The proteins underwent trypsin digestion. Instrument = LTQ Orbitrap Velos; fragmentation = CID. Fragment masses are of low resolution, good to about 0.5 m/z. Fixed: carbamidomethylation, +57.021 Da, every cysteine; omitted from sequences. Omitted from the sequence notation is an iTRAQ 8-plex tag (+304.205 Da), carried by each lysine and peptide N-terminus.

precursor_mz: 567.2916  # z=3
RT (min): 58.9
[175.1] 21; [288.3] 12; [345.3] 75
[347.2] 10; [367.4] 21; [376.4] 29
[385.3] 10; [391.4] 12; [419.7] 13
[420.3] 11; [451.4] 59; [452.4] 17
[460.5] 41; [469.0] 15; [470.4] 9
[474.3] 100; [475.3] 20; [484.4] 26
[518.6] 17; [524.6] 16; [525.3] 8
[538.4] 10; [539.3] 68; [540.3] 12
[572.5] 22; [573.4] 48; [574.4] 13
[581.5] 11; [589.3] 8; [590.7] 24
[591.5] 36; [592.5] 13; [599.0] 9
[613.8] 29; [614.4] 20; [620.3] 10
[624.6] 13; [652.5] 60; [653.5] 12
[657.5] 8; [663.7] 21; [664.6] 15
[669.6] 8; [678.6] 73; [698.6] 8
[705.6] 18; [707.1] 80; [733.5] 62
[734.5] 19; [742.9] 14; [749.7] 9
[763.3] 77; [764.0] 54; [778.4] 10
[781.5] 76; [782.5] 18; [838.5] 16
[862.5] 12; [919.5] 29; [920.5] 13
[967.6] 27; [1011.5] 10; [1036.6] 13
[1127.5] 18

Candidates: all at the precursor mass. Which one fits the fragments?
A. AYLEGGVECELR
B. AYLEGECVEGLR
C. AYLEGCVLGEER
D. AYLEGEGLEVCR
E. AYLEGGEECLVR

Selected: B, AYLEGECVEGLR.

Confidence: 99%
Peak labels: 175.1: y1, 288.3: y2, 345.3: y3, 367.4: y6^2, 376.4: b1, 451.4: y8-H2O^2, 460.5: y8^2, 474.3: y4, 475.3: y4 M+1, 484.4: b6^2, 539.3: b2, 540.3: b2 M+1, 572.5: y10-H2O^2, 573.4: y5, 574.4: y5 M+1, 581.5: y10^2, 652.5: b3, 653.5: b3 M+1, 669.6: b9-H2O^2, 678.6: b9^2, 707.1: b10^2, 733.5: y6, 734.5: y6 M+1, 763.3: b11^2, 781.5: b4, 782.5: b4 M+1, 838.5: b5, 862.5: y7, 919.5: y8, 920.5: y8 M+1, 967.6: b6, 1127.5: b7